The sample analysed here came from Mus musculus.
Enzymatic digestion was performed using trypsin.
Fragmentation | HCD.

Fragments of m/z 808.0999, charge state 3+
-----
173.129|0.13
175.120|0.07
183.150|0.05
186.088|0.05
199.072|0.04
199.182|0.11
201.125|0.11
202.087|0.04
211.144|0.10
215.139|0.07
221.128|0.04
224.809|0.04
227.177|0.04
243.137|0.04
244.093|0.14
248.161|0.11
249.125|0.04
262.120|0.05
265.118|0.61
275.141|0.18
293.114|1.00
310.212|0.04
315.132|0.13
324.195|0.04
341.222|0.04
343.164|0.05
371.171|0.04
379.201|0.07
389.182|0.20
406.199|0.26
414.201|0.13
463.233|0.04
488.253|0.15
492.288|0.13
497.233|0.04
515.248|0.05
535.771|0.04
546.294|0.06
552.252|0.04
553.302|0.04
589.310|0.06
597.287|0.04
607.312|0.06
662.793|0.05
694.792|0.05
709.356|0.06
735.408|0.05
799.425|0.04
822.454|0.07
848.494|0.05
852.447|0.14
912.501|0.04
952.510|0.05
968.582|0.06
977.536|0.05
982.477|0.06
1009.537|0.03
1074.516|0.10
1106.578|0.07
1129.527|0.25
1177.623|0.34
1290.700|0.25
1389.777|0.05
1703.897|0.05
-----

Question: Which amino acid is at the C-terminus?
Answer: Lysine (K)

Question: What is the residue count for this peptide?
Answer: The peptide has 21 residues.

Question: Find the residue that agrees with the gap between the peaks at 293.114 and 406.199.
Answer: The peaks are 113.085 apart, matching leucine or isoleucine (L/I) with residue mass 113.084.

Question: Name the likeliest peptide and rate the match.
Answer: YELLTVANEVIAEEIKDLMTK - 0.99

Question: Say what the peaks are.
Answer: 248.161 y2; 379.201 y3; 492.288 y4; 607.312 y5; 735.408 y6; 848.494 y7; 977.536 y8; 1106.578 y9; 1177.623 y10; 589.310 y10++; 1290.700 y11; 1389.777 y12; 1703.897 y15; 852.447 y15++; 952.510 y17++; 293.114 b2; 406.199 b3; 265.118 a2; 173.129 int. TV-CO; 186.088 int. AN; 199.182 int. LL-CO; 201.125 int. TV; 215.139 int. LT; 227.177 int. LL; 243.137 int. EL; 244.093 int. NE; 315.132 int. ANE; 343.164 int. NEV; 414.201 int. VANE; 488.253 int. KDLM

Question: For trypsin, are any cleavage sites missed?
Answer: The sequence shows 1: after K16.